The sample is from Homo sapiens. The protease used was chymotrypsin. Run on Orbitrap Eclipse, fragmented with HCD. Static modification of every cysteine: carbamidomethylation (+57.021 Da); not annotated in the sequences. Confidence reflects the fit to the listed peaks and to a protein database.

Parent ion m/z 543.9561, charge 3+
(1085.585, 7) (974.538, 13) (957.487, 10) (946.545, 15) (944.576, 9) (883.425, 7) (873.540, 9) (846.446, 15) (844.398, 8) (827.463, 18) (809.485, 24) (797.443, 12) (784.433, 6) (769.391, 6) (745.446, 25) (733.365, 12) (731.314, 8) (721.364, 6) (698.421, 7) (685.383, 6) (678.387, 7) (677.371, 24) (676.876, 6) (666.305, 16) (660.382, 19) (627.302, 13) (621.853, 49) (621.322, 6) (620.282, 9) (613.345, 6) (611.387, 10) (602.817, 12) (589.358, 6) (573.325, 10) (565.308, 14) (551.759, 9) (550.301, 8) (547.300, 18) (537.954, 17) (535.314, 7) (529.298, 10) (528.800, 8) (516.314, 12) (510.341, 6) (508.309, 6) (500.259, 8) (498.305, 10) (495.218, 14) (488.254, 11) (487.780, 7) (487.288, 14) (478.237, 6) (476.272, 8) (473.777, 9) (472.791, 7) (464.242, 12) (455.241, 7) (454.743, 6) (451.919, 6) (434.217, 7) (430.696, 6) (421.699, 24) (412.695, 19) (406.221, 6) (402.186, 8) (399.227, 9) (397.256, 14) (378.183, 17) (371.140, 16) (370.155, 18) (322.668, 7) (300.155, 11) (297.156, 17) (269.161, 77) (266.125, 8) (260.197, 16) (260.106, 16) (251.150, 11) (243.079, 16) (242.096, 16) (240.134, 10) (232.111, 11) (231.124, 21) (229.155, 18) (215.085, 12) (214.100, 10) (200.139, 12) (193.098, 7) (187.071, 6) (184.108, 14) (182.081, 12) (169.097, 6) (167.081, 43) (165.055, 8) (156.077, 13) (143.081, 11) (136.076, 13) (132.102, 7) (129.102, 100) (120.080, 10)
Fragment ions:
132.10 y1 +L
269.16 y2 +H
397.26 y3 +K
510.34 y4 +I
809.49 y7 +GEI
946.55 y8 +H
473.78 y8(2+)
573.33 y10(2+) +AQ
621.85 y11(2+) +P
260.11 b2 +QM
251.15 y2-18
528.80 y9-18(2+)
529.30 y9-17(2+)
676.88 y12-18(2+)
677.37 y12-17(2+)
242.10 b2-18
243.08 b2-17
370.16 b3-18
371.14 b3-17
666.31 b6-18
402.19 b7-18(2+)
430.70 b8-18(2+)
495.22 b9-18(2+)
551.76 b10-18(2+)
232.11 a2
537.95 precursor-18(3+)
297.16 internal-QPA
300.16 internal-GEI
434.22 internal-PAQH
620.28 internal-PAQHGE
Candidate peptides:
* QMQPAQHGEIIKHL [almost certain]
Modifications: none
Molecular formula: C71H116N22O20S
Explained intensity: 36%
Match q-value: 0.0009
Precursor neutral mass: 1628.846 Da
Order taken from the database: Q1-M2, A5-Q6, G8-I10